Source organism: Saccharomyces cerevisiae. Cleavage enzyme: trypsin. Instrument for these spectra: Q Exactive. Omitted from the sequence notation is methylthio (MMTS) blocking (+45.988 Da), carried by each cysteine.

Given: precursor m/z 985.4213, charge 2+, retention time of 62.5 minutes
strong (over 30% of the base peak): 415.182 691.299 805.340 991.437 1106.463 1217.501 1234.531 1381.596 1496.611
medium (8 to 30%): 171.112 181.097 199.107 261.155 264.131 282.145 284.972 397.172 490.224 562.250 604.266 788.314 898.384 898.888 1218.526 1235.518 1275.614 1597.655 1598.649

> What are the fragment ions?
y2 +NK (261.155), y4 +ND (490.224), y5 +N (604.266), y6 +S (691.299), y7 +N (805.340), y9 +SV (991.437), y10 +D (1106.463), y11 +Q (1234.531), y12 +F (1381.596), y13 +D (1496.611), y14 +T (1597.655), y16^2 +PT (898.384), y7-NH3 (788.314), y11-NH3 (1217.501), internal PT-CO (171.112), internal PT-H2O (181.097), internal PT (199.107), internal PTTD (415.182), internal PTTDF (562.250), y16^2 iso1 (898.888)

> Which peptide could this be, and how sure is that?
SSPTTDFQDSVNSNNDNK (0.99)

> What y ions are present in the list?
y2, y4, y5, y6, y7, y9, y10, y11, y12, y13, y14 and y16.

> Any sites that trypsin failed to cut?
No.